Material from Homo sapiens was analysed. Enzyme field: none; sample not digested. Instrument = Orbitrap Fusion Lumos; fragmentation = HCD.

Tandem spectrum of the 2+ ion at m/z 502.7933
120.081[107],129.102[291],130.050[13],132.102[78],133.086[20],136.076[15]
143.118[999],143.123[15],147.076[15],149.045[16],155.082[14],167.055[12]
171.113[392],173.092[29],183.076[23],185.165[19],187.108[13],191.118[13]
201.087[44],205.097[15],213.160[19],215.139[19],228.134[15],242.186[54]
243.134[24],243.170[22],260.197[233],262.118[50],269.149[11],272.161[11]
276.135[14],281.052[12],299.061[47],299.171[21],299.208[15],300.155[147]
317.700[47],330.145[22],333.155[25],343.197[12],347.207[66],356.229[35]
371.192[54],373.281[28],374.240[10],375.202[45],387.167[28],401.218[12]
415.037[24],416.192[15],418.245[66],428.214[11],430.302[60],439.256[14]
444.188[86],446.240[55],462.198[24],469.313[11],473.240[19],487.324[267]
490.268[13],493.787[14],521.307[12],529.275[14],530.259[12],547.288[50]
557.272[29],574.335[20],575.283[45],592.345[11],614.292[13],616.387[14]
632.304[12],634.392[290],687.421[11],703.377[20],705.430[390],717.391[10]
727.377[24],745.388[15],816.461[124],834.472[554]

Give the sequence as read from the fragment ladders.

Precursor (2+) at m/z 502.7933: neutral mass 1003.572 Da.

y ions in order from the C-terminus, measured from water plus a proton (19.018):
y1 132.102: +113.084 = L/I
y2 260.197: +128.095 = K
y3 373.281: +113.084 = L/I
y4 430.302: +57.021 = G
y5 487.324: +57.022 = G
y6 634.392: +147.068 = F
y7 705.430: +71.038 = A
y8 834.472: +129.042 = E
From the final y ion to the full peptide (MH+): 170.11 = a mass that would fit A + V, or G + L/I

Stepping through the b ions from the N-terminus, beginning from a proton (1.007):
b2 171.113: +170.106 = a mass that would fit A + V, or G + L/I
b3 300.155: +129.042 = E
b4 371.192: +71.037 = A
b6 575.283: +204.091 = a mass that would fit F + G
b7 632.304: +57.021 = G
b8 745.388: +113.084 = L/I
MH+ - H2O - last b ion: 241.18 = a mass that would fit K + L/I

Putting the steps together: (170.106 Da)EAFGGLKL. This is not a full sequence. Read L as L or I.

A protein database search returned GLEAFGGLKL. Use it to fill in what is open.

The gap of 170.106 is GL, calculated 170.106.
Whole peptide: calculated 1003.570 Da, measured 1003.572.

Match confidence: 99%
Labelled peaks:
* 143.118 = a(2)
* 834.472 = y(8)
* 171.113 = b(2)
* 705.430 = y(7)
* 634.392 = y(6)
* 487.324 = y(5)
* 260.197 = y(2)
* 300.155 = b(3)
* 816.461 = y(8)-H2O
* 120.081 = imm F
* 132.102 = y(1)
* 430.302 = y(4)
* 242.186 = y(2)-H2O
* 371.192 = b(4)
* 262.118 = int FGG
* 547.288 = a(6)
* 317.700 = y(6)^2+
* 375.202 = int FGGL
* 575.283 = b(6)
* 201.087 = int EA
* 356.229 = int GGLK
* 173.092 = int EA-CO
* 557.272 = b(6)-H2O
* 373.281 = y(3)
* 333.155 = int AFGG
* 727.377 = b(8)-H2O
* 243.134 = int LE
* 183.076 = int EA-H2O
* 243.170 = y(2)-NH3
* 215.139 = int LE-CO
* 228.134 = int GGL
* 299.208 = int GLK
* 745.388 = b(8)
* 205.097 = int FG
* 493.787 = precursor-H2O^2+
* 276.135 = int AFG
* 614.292 = b(7)-H2O
* 343.197 = a(4)
* 632.304 = b(7)
* 272.161 = a(3)
* 717.391 = a(8)